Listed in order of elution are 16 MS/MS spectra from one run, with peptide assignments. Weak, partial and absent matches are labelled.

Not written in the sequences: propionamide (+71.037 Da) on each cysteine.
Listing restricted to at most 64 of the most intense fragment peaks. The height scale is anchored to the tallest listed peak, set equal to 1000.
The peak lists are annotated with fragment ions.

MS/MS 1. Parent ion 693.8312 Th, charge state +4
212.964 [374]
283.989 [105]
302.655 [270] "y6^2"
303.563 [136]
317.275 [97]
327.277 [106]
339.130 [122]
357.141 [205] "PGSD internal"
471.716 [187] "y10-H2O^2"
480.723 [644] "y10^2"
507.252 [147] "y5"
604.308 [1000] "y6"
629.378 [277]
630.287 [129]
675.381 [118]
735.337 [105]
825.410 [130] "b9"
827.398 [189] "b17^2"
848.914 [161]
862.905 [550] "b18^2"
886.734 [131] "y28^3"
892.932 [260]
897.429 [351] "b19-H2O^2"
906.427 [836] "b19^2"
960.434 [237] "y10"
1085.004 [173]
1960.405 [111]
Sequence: IASGRPAGDGEGRQETAASPGSDPSGSTR isolated at M+1 - 90%

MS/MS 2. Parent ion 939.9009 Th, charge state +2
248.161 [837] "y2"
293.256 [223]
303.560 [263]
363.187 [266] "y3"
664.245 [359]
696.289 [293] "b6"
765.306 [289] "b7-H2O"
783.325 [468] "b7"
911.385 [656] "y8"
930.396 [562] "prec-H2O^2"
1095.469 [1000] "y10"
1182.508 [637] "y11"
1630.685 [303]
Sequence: EDLNSHSPSPGGCYDTK isolated at M+1 - 90%

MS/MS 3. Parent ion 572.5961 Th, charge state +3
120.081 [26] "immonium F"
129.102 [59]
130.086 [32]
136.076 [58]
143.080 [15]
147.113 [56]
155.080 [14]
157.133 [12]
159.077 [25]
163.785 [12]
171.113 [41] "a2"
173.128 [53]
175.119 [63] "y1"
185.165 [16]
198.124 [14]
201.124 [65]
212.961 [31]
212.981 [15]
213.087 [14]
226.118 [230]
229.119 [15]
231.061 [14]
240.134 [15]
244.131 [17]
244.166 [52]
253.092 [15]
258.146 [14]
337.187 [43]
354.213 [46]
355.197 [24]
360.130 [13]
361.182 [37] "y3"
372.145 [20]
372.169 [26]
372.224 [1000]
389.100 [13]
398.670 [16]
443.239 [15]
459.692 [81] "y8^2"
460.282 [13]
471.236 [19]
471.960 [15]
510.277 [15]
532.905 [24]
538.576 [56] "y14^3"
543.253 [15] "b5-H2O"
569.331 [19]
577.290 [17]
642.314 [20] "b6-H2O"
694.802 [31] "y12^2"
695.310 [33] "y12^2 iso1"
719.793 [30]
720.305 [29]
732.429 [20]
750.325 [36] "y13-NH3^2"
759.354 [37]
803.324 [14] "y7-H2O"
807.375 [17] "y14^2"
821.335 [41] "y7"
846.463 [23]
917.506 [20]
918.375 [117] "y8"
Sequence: TPQSFVHPSEEDGER isolated at M+1 - 75%; or none of these - 25%

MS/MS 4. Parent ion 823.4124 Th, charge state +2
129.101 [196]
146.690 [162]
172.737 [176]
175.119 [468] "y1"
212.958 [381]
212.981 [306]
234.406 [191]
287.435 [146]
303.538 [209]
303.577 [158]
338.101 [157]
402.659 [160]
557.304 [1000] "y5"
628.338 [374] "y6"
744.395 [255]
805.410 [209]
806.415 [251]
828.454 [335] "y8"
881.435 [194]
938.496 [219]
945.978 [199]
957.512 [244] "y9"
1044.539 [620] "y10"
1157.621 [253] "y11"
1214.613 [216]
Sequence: SAANSGLSESLAPSTPR isolated at M+1 - 85%; or none of these - 15%

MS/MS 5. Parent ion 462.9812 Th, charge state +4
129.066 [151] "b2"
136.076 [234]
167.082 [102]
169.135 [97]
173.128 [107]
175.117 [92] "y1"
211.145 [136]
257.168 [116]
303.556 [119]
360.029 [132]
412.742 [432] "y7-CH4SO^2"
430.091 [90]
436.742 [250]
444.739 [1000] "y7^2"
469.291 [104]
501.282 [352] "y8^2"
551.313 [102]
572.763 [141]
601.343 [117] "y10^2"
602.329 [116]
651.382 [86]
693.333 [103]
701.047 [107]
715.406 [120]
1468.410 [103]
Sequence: GAEEMETVIPVDVM(ox)RR isolated at M+1 - 90%

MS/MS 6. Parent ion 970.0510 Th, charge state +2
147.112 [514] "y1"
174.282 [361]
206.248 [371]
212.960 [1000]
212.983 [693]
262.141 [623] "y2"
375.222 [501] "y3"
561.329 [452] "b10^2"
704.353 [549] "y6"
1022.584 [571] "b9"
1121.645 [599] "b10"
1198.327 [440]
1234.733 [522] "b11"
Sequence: RPVPLCSVVVINSQLDK isolated at M+1 - 90%

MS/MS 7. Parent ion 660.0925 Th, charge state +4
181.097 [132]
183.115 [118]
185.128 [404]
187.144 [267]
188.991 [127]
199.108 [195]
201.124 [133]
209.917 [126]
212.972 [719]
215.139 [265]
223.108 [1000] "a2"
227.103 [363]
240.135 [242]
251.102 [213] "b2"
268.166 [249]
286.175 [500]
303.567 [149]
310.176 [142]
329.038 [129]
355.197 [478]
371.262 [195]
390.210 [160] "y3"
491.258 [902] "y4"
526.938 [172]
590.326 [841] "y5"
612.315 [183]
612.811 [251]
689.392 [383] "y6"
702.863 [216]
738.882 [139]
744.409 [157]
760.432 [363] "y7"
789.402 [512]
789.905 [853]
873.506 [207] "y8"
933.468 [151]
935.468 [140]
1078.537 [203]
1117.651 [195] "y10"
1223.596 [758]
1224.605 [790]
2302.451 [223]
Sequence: SYENQKPPFDAKNPFLAVVTTNR isolated at M+1 - 85%; or none of these - 15%

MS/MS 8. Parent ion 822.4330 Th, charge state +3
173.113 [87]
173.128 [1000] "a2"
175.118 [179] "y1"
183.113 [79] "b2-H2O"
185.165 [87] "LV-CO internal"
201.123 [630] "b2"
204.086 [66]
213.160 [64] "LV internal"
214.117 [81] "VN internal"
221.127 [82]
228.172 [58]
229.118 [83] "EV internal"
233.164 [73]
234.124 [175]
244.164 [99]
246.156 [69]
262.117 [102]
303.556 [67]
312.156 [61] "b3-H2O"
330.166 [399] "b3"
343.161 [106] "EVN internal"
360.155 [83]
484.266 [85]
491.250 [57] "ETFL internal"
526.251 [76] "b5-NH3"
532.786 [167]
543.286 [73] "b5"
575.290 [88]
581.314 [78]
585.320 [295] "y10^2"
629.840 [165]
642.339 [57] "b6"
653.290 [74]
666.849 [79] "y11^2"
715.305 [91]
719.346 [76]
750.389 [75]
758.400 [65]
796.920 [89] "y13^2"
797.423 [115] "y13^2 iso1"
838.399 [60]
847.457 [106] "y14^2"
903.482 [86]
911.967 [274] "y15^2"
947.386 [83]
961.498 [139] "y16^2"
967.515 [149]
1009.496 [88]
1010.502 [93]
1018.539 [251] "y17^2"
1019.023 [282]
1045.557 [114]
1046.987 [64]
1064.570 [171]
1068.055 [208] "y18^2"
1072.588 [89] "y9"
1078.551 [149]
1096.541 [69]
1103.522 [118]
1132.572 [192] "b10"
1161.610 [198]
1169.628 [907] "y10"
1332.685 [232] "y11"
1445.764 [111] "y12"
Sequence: SLEVNVETFLYPGKENQELVR isolated at M+1 - 99%

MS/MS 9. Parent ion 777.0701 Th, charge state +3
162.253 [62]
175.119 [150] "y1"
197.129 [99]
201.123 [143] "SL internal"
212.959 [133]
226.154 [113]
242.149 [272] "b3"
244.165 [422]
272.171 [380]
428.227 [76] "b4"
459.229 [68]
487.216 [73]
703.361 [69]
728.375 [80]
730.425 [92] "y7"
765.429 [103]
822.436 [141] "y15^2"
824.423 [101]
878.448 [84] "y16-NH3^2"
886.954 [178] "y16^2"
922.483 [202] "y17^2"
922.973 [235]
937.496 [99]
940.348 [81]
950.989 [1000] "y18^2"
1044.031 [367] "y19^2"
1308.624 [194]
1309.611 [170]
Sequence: GALWGAEDITRLDEAGGLQSLR isolated at M+1 - 90%

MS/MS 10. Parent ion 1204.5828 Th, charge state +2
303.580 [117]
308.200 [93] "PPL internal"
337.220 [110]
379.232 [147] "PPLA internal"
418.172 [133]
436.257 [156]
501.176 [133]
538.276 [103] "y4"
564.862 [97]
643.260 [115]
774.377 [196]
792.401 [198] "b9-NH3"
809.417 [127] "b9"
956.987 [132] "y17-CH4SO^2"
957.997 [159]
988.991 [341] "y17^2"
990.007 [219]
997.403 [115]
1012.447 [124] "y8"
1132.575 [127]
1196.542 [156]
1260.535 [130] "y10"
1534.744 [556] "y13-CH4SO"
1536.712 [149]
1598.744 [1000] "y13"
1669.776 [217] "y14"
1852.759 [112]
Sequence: ATSNGPPLAPLQTFTDEEMM(ox)IK isolated at M+1 - 50%; or ATSNGPPLAPLQTFTDEEM(ox)MIK isolated at M+1 - 40%

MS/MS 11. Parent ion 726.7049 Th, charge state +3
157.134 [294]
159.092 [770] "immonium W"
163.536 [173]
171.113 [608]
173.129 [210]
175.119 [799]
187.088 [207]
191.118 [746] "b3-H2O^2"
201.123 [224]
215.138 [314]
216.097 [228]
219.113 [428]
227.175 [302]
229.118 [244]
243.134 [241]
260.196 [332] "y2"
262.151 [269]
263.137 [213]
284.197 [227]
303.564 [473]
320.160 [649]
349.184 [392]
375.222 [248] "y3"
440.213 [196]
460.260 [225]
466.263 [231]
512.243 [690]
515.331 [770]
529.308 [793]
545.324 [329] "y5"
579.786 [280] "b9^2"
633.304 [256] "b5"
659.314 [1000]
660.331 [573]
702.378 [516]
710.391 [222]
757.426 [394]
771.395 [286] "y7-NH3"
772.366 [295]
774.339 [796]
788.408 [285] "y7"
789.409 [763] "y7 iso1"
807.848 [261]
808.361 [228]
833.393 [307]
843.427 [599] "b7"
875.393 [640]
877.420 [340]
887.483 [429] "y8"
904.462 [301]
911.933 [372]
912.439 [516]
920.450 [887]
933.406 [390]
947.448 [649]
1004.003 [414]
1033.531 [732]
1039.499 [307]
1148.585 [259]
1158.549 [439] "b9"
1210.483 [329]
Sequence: LREM(ox)SPLWEMVQDGIDLK isolated at M+2 - 85%; or none of these - 15%

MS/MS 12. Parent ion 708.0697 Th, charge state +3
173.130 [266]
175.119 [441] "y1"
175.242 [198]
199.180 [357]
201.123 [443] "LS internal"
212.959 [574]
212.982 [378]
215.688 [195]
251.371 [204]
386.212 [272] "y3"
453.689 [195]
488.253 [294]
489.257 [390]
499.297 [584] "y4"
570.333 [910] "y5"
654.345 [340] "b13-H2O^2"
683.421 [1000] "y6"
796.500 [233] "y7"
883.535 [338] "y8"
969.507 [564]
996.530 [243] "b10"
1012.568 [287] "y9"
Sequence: APVLSKDVADIESILALNPR isolated at M+1 - 90%

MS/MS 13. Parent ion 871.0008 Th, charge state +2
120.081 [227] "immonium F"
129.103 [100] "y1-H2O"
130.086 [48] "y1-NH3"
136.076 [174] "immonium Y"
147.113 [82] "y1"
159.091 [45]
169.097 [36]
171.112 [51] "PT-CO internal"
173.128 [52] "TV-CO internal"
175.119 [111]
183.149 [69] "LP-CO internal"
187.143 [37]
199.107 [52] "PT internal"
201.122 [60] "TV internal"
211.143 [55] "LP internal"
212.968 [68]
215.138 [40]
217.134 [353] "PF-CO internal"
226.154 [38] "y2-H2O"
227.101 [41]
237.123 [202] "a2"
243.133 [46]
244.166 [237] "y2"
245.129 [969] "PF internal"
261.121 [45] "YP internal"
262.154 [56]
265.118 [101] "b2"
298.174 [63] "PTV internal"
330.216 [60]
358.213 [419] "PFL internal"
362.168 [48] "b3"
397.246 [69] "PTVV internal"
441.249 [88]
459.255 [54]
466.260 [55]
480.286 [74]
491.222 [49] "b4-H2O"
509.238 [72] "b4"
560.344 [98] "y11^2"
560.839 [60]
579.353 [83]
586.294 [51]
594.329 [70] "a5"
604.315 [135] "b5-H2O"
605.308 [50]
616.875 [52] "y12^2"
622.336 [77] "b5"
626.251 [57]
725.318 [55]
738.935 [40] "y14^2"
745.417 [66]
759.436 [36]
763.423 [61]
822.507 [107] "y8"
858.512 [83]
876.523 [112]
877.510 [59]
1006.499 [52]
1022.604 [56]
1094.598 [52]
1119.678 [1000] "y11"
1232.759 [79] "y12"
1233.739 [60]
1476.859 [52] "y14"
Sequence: TYPFLPTVVD(-h2o)GVLLPK - 35%; or none of these - 65%

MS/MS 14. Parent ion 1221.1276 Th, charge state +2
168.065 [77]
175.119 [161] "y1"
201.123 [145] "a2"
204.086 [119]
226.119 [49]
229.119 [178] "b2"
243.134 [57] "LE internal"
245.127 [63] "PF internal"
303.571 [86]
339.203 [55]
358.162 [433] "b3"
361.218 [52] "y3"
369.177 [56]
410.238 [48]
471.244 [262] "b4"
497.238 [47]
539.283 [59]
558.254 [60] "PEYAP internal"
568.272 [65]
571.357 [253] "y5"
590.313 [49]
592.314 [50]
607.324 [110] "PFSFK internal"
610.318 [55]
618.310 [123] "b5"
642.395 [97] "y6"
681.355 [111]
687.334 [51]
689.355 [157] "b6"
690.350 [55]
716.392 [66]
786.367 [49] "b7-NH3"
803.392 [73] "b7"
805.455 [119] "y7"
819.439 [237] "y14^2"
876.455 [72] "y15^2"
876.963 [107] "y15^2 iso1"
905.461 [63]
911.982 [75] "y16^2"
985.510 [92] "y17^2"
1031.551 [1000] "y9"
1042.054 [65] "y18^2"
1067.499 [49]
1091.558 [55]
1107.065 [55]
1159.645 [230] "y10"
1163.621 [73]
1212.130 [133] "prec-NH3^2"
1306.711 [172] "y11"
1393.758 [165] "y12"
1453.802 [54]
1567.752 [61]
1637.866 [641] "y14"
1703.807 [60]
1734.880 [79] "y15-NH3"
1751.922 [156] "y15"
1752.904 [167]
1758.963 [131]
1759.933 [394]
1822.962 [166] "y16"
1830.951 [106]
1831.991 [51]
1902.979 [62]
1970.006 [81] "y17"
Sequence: DLELFANPFSFKPEYAPISVR isolated at M+1 - 99%

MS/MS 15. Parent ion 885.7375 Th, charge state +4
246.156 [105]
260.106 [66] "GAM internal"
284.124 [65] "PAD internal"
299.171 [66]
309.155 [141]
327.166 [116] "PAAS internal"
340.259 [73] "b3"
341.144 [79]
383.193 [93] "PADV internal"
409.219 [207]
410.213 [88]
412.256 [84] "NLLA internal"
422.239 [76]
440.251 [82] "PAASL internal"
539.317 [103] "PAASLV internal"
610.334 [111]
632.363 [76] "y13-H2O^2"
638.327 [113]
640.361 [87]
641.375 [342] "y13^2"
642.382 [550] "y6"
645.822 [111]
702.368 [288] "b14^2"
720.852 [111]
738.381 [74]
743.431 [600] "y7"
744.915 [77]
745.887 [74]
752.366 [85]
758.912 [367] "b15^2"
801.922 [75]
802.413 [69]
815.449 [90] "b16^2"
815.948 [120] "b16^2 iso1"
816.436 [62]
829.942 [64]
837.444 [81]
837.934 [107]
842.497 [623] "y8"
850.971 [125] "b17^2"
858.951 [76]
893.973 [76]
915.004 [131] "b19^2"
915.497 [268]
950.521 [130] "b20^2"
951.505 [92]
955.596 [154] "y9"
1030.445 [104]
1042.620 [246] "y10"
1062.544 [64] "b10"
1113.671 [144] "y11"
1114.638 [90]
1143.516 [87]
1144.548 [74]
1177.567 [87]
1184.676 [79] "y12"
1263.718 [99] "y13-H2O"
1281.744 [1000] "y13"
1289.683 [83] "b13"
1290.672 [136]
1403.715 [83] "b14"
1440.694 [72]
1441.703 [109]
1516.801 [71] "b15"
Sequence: LLLADENGHVGGINLLAAGAMAGVPAASLVTPADVIK isolated at M+1 - 90%

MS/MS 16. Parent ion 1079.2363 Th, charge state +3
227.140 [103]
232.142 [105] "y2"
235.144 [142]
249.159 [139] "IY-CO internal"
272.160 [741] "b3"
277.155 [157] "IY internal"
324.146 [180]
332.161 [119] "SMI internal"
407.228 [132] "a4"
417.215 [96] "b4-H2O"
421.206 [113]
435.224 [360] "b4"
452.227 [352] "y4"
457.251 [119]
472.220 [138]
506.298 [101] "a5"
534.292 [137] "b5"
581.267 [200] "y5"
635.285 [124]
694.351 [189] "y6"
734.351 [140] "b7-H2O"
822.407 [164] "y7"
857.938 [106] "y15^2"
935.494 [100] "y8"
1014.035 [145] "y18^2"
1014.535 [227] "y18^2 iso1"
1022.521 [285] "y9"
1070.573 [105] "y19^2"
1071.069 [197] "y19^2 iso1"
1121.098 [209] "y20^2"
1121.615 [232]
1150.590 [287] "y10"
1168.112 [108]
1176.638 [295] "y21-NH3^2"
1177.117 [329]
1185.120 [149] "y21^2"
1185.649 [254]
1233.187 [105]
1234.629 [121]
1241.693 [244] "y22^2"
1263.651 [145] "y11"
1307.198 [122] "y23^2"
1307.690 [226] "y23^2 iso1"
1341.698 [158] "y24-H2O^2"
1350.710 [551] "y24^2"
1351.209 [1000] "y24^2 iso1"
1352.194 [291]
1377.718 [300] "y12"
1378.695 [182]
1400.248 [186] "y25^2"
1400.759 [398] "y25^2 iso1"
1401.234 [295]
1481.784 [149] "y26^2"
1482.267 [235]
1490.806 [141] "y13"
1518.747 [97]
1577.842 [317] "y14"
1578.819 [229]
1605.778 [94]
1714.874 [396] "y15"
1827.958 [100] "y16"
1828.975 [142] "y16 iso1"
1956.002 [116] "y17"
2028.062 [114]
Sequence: SAIYVSMIQTLAQLHSLNIQSLQLEGYGR isolated at M+2 - 99%

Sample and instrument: The origin of the sample is Bos taurus. Conditions of this sample: strain: German Holstein; material: kidney cortex and medulla; medium: total mixed ration, 15% crude protein. Cleaved with trypsin. The instrument was Q Exactive HF.